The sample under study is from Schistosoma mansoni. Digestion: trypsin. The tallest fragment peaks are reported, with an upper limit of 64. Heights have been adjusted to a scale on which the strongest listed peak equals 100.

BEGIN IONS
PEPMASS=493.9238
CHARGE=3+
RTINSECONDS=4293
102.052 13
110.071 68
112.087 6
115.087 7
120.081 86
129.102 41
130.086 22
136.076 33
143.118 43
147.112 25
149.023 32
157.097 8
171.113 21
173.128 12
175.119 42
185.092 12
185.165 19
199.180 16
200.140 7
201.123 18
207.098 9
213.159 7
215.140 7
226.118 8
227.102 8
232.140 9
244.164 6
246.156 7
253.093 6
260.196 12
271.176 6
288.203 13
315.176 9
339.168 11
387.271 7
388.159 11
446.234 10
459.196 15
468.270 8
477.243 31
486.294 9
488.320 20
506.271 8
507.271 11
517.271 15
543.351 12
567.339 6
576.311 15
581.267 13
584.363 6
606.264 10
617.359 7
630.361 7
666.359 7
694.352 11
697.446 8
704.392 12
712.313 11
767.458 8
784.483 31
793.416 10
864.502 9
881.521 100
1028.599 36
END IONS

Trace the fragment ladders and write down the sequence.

Precursor (3+) at m/z 493.9238: neutral mass 1478.750 Da.

Reading from the C-terminal end, the y series starts at water plus a proton (19.018):
y1 175.119: +156.101 = R
y2 288.203: +113.084 = L/I
y3 387.271: +99.068 = V
y4 488.320: +101.049 = T
y5 617.359: +129.039 = E
y6 704.392: +87.033 = S
Delta (MH+ - last y): 775.36 = a gap, left open

b ladder, starting at 1.007 for a proton, read from the N-terminus:
b ion 388.159: +387.152 = a gap, left open
b ion 459.196: +71.037 = A
b ion 606.264: +147.068 = F

From b 606.264, y 704.392 and the neutral mass: 170.11 = possibly A + V, or G + L/I

So far the sequence reads [387.152]AF[170.11]SETVLR, with masses in place of the unread parts. Any L could be I.

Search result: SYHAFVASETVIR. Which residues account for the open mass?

387.152 = SYH (calculated 387.154)
170.11 = VA (calculated 170.106)
Total: 1478.752 Da calculated, 1478.750 Da from the precursor.

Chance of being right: 99%
What each peak is: {"110.071": "Imm-H", "112.087": "Imm-R-NH3", "120.081": "Imm-F", "136.076": "Imm-Y", "175.119": "y1", "271.176": "y2-NH3", "288.203": "y2", "387.271": "y3", "388.159": "b3", "459.196": "b4", "488.320": "y4", "606.264": "b5", "617.359": "y5", "704.392": "y6"}